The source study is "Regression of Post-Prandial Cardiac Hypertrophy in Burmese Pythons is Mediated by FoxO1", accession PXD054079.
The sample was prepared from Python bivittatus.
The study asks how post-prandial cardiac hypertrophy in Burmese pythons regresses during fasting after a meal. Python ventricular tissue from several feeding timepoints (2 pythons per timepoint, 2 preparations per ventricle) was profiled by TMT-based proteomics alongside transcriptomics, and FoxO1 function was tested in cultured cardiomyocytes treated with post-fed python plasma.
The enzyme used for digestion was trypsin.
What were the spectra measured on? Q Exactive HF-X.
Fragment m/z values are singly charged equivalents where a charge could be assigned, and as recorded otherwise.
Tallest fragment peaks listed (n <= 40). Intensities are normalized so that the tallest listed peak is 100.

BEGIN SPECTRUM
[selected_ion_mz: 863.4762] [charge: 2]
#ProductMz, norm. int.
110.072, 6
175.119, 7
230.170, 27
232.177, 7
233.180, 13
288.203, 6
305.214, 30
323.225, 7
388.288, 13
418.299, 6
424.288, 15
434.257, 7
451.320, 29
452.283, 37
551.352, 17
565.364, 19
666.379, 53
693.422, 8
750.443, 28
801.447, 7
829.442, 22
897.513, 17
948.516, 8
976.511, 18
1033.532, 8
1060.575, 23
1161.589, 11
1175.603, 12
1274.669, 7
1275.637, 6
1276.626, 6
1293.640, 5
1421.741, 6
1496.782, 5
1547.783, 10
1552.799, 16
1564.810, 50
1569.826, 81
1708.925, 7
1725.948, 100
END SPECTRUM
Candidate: (+304.21)-FVDYFGQNK(+304.21)
Confidence in the match: 0.99
Modifications: a TMTpro tag on the N-terminus and a TMTpro tag on K9
Chemical formula: C69[13C]14H122N14[15N]4O21
Mass error: -0.3 ppm
Bonds covered: 8 of 8
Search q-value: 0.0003
Source protein: Protein SCO1 homolog, mitochondrial isoform X1 (LOC103062681, A0A9F3QVH4)
Organism: Python bivittatus
Measured neutral mass: 1724.938 Da
Stretches of unproven order: none
Fragment annotation:
m/z 451.320: y1 +K(+304.21)
m/z 565.364: y2 +N
m/z 693.422: y3 +Q
m/z 750.443: y4 +G
m/z 897.513: y5 +F
m/z 1060.575: y6 +Y
m/z 1175.603: y7 +D
m/z 1274.669: y8 +V
m/z 452.283: b1 +(+304.21)-F
m/z 551.352: b2 +V
m/z 666.379: b3 +D
m/z 829.442: b4 +Y
m/z 976.511: b5 +F
m/z 1033.532: b6 +G
m/z 1161.589: b7 +Q
m/z 1275.637: b8 +N
m/z 424.288: a1
m/z 801.447: a4
m/z 948.516: a5
m/z 1725.948: prec
m/z 305.214: intact tag